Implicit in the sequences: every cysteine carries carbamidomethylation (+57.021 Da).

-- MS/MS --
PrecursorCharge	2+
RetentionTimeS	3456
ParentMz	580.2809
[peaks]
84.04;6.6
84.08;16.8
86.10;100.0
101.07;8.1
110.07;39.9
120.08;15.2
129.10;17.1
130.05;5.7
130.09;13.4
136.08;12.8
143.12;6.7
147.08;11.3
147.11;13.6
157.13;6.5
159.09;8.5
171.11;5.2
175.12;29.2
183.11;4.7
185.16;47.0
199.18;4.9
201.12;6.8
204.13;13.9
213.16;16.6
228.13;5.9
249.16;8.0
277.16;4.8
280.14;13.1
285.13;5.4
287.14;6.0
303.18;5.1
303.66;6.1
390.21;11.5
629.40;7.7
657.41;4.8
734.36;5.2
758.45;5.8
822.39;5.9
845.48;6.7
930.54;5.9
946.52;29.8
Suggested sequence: AAHFDIDWGK (90%)
Formula: C54H74N14O15 | Mass error: +1.2 ppm | Explained intensity: 49% | Protein match: Chromodomain-helicase-DNA-binding protein 1 (CHD1, O14646) | Residues: 1246-1255 | Taxon: Homo sapiens | Residues the ladder does not order: A1-H3, F4-D7
Fragment annotation: [(147.11, "y1 +K"), (204.13, "y2 +G"), (390.21, "y3 +W"), (280.14, "b3 +AAH"), (129.10, "y1-18"), (130.09, "y1-17"), (285.13, "internal HF"), (84.08, "immonium K-17"), (86.10, "immonium L/I"), (110.07, "immonium H"), (120.08, "immonium F"), (159.09, "immonium W")]

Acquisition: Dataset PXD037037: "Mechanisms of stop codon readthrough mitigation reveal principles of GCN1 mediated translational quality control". Species in the dataset: Caenorhabditis elegans and Homo sapiens. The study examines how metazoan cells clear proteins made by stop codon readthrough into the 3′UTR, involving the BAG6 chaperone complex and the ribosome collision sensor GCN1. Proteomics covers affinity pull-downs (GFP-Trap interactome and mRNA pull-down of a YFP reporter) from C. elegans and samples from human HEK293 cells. Peptides were produced with trypsin as the protease. These are HCD spectra acquired on Q Exactive HF.